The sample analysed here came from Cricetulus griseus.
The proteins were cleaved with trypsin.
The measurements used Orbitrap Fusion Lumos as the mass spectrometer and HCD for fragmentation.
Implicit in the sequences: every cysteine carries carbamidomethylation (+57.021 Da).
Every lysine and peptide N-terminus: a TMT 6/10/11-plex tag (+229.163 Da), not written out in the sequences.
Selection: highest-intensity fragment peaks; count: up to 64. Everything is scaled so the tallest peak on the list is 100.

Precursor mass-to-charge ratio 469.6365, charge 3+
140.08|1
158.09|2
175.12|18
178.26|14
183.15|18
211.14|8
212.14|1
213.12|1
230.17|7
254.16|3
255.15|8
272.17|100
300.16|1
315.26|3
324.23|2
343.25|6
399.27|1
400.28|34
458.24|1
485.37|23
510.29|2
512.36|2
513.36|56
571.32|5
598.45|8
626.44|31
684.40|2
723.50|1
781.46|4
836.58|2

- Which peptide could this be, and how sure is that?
  LGLIPILADPR, 0.99

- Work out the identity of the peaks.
  158.09 -> y1-17, 175.12 -> y1, 183.15 -> internal IP-28, 211.14 -> internal IP, 230.17 -> tag ion, 254.16 -> y2-18, 255.15 -> y2-17, 272.17 -> y2, 300.16 -> internal LAD, 315.26 -> a1, 324.23 -> internal LIP, 343.25 -> b1, 400.28 -> b2, 458.24 -> y4, 485.37 -> a3, 510.29 -> internal PILAD, 513.36 -> b3, 571.32 -> y5, 598.45 -> a4, 626.44 -> b4, 684.40 -> y6, 723.50 -> b5, 781.46 -> y7, 836.58 -> b6

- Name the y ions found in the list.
  y1, y2, y4, y5, y6 and y7.